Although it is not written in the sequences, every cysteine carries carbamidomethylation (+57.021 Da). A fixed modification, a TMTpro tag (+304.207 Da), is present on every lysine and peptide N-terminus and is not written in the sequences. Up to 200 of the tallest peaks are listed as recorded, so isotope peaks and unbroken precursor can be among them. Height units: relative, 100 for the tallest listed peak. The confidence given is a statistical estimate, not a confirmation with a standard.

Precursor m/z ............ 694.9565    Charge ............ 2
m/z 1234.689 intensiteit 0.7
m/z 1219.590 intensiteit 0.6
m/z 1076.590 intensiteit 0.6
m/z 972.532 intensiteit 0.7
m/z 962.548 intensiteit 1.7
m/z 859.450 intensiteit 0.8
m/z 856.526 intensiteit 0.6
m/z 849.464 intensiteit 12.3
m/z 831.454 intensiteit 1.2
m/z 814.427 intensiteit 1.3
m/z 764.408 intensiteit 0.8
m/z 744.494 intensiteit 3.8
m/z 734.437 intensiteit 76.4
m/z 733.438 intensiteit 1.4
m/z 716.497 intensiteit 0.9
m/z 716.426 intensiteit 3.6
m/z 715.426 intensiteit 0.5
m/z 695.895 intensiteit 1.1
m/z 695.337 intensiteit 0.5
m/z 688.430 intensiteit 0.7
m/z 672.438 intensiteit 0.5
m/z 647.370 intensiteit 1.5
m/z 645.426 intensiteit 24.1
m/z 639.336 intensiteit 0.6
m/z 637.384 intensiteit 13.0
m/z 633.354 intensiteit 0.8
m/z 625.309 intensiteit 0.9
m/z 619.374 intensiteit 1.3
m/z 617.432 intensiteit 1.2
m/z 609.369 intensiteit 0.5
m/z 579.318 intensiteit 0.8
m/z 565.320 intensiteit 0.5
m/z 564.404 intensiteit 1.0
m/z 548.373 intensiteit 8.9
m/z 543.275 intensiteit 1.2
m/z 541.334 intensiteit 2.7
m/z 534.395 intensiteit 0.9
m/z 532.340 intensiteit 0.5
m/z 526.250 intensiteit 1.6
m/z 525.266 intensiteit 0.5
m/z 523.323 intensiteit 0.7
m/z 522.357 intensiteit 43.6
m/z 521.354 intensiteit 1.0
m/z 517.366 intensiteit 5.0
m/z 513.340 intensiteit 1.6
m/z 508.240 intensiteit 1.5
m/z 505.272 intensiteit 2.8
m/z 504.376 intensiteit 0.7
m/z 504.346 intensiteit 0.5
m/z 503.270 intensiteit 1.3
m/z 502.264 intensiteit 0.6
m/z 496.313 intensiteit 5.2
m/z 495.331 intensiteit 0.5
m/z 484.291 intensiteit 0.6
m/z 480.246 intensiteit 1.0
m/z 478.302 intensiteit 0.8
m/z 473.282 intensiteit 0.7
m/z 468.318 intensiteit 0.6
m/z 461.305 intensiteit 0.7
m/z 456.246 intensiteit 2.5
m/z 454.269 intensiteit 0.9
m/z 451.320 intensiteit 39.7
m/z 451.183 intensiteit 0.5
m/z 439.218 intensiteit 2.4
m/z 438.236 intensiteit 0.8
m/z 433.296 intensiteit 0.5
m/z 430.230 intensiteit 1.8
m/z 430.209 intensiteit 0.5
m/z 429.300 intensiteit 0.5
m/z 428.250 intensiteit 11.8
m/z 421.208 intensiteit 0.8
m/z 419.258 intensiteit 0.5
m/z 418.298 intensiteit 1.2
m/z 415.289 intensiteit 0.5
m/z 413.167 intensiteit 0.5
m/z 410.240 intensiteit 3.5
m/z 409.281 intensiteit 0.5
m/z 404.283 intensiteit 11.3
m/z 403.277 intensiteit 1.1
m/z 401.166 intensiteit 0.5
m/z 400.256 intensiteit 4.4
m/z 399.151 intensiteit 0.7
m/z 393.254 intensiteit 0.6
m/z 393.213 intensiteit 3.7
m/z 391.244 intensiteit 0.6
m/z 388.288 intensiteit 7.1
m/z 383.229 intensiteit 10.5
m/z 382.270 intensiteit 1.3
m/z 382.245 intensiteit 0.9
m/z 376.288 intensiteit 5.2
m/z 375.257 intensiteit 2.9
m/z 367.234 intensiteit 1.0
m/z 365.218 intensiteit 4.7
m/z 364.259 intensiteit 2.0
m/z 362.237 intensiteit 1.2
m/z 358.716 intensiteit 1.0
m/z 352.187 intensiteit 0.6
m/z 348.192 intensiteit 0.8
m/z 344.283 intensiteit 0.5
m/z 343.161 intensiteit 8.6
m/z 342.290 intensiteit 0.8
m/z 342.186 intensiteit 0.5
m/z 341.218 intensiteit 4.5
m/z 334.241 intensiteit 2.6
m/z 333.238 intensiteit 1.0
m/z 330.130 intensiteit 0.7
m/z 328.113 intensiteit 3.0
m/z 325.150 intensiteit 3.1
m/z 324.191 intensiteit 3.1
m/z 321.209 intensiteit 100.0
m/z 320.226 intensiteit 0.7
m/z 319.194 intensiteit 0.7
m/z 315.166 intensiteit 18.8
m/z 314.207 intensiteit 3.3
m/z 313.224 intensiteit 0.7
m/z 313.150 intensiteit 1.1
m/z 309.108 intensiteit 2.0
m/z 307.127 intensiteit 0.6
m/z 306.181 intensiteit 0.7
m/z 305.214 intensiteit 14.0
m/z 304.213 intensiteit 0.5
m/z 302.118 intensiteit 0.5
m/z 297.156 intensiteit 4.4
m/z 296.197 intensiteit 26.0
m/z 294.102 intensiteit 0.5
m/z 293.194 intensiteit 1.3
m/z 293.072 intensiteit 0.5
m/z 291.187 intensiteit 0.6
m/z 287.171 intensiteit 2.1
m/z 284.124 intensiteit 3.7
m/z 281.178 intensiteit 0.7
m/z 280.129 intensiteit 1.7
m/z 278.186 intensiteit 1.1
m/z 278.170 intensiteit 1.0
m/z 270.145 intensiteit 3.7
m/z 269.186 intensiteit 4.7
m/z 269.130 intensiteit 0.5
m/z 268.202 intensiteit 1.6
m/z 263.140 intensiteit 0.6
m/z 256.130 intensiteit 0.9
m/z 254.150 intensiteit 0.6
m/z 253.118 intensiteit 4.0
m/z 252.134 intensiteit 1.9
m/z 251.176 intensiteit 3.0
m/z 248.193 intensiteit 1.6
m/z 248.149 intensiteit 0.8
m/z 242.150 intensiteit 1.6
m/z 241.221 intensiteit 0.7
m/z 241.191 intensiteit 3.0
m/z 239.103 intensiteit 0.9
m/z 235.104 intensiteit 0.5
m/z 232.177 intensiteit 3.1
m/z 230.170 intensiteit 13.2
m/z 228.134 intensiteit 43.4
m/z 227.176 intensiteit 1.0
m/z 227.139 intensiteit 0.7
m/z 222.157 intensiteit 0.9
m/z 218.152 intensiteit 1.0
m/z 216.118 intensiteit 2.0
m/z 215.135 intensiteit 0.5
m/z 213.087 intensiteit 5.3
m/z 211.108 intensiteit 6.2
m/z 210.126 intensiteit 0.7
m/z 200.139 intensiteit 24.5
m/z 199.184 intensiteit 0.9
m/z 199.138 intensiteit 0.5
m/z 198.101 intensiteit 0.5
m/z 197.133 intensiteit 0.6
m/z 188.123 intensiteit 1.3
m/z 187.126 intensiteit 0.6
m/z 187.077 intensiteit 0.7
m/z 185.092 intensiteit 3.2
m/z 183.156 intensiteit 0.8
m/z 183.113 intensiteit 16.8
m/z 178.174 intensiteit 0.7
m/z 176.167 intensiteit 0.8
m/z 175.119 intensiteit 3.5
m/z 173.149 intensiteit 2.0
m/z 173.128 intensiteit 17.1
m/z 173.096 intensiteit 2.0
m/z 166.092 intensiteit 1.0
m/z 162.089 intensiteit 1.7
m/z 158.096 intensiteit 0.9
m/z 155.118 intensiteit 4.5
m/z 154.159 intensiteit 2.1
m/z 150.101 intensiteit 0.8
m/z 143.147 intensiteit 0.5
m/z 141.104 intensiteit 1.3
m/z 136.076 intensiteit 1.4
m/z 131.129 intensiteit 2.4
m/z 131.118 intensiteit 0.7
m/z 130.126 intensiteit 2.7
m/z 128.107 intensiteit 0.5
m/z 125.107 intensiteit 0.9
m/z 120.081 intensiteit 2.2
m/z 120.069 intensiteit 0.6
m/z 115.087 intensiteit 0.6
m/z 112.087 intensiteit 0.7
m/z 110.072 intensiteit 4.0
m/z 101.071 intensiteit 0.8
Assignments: 101.071 imm Q; 305.214 intact tag; 376.288 a1; 404.283 b1; 451.320 y1; 517.366 b2; 548.373 y2; 617.432 a3; 645.426 b3; 716.497 a4; 744.494 b4
Leading candidate: VIQVPPK
Certainty: 0.90
Matched intensity: 14%; Bonds covered: 6 of 6; Observed mass: 1387.898 Da; Order not fixed by the main ion series: none

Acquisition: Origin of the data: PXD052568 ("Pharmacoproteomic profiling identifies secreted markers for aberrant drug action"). Origin (species): Homo sapiens. Proteolysis: trypsin.